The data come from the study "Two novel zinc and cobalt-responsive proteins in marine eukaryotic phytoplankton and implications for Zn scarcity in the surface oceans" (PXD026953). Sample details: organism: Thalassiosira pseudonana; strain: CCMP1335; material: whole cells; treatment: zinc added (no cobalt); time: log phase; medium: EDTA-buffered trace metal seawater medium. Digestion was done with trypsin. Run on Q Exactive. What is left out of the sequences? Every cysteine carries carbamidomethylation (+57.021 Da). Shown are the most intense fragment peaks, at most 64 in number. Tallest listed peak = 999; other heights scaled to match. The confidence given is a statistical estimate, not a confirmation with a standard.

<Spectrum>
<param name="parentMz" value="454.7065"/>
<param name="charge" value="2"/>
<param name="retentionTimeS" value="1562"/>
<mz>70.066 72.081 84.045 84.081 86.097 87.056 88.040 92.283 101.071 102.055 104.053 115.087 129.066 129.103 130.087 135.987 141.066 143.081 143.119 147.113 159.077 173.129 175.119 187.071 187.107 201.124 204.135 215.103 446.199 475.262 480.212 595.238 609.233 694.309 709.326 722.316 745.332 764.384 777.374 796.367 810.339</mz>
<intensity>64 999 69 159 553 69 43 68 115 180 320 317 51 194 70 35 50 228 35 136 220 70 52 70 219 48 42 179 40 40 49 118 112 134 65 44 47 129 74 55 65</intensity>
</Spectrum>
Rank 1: VDVDAM[Oxidation]DK (prob. 0.98)
Mods: oxidation on M6; Theoretical neutral mass: 907.3957 Da; Precursor error: +3.0 ppm; Intensity explained: 53%; Cleavages seen: 4 of 7; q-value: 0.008; Measured neutral mass: 907.398 Da; Residues whose order the peaks leave open: V1-D2, A5-D7
Annotated peaks: 72.081 = imm(V); 84.081 = imm(K-17); 88.040 = imm(D); 104.053 = imm(M); 129.103 = y1-18; 130.087 = y1-17; 147.113 = y1; 159.077 = internal-DA-28; 187.071 = internal-DA; 187.107 = a2; 215.103 = b2; 480.212 = y4; 595.238 = y5; 694.309 = y6; 745.332 = y7-64